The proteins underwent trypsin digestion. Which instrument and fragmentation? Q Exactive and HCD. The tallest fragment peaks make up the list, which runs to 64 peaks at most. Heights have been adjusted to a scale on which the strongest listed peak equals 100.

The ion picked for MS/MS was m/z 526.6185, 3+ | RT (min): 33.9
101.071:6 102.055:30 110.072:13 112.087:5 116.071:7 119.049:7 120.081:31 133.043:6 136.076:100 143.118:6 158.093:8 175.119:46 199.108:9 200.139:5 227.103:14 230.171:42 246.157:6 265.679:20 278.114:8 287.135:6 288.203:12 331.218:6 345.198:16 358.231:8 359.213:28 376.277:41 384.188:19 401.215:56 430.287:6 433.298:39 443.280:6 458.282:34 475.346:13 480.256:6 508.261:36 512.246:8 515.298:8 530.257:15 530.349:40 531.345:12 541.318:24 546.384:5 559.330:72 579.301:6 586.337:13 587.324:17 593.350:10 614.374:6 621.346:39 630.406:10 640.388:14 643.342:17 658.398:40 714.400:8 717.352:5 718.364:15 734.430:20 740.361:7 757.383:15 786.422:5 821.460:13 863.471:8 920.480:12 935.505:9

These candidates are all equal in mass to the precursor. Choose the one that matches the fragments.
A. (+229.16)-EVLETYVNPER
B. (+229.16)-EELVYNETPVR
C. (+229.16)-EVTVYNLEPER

Candidate C: (+229.16)-EVTVYNLEPER. Series b and y, matched ions: 4 for A, 3 for B and 11 for C.

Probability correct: 99%
Matched peaks: 102.055: imm E; 112.087: imm R-NH3; 136.076: imm Y; 158.093: y1-NH3; 175.119: y1; 199.108: internal EP-CO; 227.103: internal EP; 230.171: whole tag; 278.114: internal YN; 287.135: y2-NH3; 331.218: a1; 359.213: b1; 384.188: y3-NH3; 401.215: y3; 430.287: a2; 458.282: b2; 512.246: y4-H2O; 530.257: y4; 541.318: b3-H2O; 559.330: b3; 630.406: a4; 640.388: b4-H2O; 643.342: y5; 658.398: b4; 740.361: y6-NH3; 757.383: y6; 821.460: b5; 935.505: b6